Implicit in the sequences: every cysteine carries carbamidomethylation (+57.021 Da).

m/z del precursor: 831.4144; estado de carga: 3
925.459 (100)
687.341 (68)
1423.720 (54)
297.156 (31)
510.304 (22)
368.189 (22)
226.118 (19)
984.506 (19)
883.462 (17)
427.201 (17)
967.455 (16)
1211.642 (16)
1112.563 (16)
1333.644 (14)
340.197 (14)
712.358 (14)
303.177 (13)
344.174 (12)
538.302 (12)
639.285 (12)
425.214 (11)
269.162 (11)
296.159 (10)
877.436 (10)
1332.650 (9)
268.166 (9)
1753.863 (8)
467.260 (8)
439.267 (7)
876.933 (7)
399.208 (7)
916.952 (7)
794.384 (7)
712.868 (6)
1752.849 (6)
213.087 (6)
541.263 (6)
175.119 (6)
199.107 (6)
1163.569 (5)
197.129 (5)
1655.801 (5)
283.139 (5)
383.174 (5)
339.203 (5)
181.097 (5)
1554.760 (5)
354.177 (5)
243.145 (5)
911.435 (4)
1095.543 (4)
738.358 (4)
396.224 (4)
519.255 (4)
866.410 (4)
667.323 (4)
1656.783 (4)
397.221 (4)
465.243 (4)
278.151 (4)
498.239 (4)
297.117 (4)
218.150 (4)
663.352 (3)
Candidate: unassigned
Measured neutral mass: 2491.221 Da

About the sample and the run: The material is from Cupriavidus metallidurans CH34. The sample: medium: Tris-buffered mineral salt medium with sodium gluconate. Peptides were generated by digestion with trypsin. Mass spectrometer: Orbitrap Exploris 480. Fragmentation method: HCD.